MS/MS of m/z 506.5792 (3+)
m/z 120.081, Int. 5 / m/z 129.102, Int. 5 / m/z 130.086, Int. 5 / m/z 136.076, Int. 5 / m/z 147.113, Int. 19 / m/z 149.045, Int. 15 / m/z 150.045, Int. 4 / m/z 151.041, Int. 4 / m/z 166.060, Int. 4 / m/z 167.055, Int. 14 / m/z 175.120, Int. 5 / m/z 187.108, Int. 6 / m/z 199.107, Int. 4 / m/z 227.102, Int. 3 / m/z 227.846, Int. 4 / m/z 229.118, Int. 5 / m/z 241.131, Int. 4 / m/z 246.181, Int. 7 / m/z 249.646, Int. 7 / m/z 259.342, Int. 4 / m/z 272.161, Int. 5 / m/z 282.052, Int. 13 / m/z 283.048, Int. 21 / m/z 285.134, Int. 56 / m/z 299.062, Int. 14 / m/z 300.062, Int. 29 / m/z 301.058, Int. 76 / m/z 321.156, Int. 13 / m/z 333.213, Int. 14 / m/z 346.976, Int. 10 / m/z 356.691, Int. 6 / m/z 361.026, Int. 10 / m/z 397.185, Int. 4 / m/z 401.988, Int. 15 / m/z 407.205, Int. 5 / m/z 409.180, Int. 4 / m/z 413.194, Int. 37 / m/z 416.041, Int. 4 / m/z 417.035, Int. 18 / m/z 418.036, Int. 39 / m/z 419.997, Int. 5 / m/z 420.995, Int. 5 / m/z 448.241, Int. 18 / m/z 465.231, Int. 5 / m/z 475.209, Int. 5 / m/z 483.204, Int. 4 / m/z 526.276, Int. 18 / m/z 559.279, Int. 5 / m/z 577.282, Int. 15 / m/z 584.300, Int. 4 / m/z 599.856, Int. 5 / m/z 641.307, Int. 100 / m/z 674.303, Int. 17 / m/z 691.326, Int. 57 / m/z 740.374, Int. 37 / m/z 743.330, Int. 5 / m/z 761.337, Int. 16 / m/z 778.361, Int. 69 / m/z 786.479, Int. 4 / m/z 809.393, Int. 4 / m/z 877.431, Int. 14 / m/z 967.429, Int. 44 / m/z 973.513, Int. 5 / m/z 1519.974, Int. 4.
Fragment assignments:
147.113	y1
246.181	y2
333.213	y3
448.241	y4
577.282	y5
691.326	y6
778.361	y7
877.431	y8
285.134	b2
413.194	b3
526.276	b4
641.307	b5
321.156	b5++
740.374	b6
129.102	y1-H2O
130.086	y1-NH3
559.279	y5-H2O
674.303	y6-NH3
761.337	y7-NH3
809.393	b7-H2O
187.108	internal-VS
229.118	internal-LD
120.081	imm(F)
Peptide call: FHQLDVSNEDSVK, 99%
PTMs: none
Formula: C65H100N18O24
Theoretical neutral mass: 1516.7158 Da
Error: -0.0 ppm
Precursor neutral mass: 1516.716 Da
Residues the ladder does not order: F1-H2

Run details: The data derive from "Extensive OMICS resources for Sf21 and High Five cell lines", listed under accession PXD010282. The study's record names Spodoptera frugiperda and Trichoplusia ni. The protein sample was treated with trypsin for digestion. These are deconvoluted peaks, so an ion of higher charge, the precursor included, can appear at its 1+ m/z.